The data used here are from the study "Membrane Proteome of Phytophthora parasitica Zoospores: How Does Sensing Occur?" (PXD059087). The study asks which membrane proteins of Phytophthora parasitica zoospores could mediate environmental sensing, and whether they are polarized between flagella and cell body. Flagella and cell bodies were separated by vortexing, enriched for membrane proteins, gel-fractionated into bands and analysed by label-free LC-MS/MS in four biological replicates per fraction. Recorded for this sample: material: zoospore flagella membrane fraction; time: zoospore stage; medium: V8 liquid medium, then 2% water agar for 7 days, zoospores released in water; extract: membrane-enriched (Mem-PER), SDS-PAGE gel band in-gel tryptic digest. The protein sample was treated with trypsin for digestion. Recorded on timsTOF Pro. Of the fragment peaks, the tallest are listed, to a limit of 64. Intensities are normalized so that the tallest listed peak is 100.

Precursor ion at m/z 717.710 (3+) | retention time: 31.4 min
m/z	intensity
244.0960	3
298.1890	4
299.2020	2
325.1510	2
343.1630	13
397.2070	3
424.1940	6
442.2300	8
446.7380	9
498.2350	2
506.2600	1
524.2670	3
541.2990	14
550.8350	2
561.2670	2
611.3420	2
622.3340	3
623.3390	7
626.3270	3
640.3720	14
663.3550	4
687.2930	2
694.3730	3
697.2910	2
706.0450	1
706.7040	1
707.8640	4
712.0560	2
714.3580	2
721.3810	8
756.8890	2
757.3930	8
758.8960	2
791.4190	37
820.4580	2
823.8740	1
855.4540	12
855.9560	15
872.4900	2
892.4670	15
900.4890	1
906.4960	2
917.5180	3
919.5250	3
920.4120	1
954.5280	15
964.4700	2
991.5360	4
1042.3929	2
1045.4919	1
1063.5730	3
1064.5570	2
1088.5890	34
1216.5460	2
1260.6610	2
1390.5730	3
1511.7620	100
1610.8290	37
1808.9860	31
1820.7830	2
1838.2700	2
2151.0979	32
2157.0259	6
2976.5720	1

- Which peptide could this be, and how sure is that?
  NEVVVVPYYPVTPPVGEHR (99%)

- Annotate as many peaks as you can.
  498.2350 = y4+, 694.3730 = y6+, 791.4190 = y7+, 892.4670 = y8+, 446.7380 = y8++, 991.5360 = y9+, 1088.5890 = y10+, 626.3270 = y11++, 707.8640 = y12++, 1511.7620 = y13+, 1610.8290 = y14+, 855.4540 = y15++, 1808.9860 = y16+, 954.5280 = y17++, 244.0960 = b2+, 343.1630 = b3+, 442.2300 = b4+, 541.2990 = b5+, 640.3720 = b6+, 900.4890 = b8+, 424.1940 = y3-NH3+, 325.1510 = b3-H2O+, 524.2670 = b5-NH3+, 623.3390 = b6-NH3+, 872.4900 = a8+, 855.9560 = y15++ 13C

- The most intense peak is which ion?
  The peak at m/z 1511.7620 is the ion y13+, which here means the last 13 residues (PYYPVTPPVGEHR), charge 1+.

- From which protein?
  MOTHER of FT and TF 1 protein (AM587_10016224, A0A0W8BV30), residues 596 to 614 (not unique: other genes encoding it, 1).

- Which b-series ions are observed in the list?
  b2, b3, b4, b5, b6 and b8.

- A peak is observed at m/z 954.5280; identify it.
  What appears at m/z 954.5280 is y17++, namely the last 17 residues (VVVVPYYPVTPPVGEHR), charge 2+.